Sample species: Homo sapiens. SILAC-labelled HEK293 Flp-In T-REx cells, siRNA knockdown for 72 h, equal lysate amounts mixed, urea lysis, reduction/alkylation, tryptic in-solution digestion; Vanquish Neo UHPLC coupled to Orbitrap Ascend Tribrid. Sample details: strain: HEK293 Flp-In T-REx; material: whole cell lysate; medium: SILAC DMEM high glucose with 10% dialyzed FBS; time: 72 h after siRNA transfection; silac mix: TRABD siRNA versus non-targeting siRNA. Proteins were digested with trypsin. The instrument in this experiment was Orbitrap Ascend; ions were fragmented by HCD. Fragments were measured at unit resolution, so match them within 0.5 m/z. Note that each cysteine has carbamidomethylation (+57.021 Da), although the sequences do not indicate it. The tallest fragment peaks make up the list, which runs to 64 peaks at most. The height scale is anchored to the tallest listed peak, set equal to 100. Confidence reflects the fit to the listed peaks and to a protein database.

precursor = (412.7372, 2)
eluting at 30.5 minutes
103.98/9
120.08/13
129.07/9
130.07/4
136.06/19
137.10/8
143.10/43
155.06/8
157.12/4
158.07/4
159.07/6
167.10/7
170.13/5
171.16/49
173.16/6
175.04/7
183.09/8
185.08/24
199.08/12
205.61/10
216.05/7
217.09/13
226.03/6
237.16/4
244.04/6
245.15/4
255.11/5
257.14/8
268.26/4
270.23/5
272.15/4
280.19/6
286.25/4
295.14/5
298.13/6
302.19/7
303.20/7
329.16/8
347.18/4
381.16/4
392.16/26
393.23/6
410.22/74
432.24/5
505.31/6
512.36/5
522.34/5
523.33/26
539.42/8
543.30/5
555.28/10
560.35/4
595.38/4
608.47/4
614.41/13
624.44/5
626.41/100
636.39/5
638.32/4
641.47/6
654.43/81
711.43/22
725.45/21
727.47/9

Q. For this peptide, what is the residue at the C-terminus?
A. Arginine (R)

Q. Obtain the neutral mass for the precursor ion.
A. Computed: 823.460 Da. Method: (m/z − 1.00728) × 2.

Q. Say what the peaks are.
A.
185.08  y1
410.22  y4
205.61  y4++
523.33  y5
654.43  y6
171.16  b2
302.19  b3
512.36  b5
167.10  y1-H2O
295.14  y3-H2O
505.31  y5-H2O
636.39  y6-H2O
143.10  a2
103.98  immonium M

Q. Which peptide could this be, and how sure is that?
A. AVMLPGAR(+10.01)
Confidence in the match: confident, 99%

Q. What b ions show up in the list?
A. b2, b3 and b5.

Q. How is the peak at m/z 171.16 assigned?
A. The ion at m/z 171.16 is b2, corresponding to the first 2 residues (AV), charge 1+.

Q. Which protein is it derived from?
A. 5'-3' exoribonuclease 2 (XRN2, Q9H0D6), residues 768 to 775.

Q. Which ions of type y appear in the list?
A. y1, y4, y5 and y6.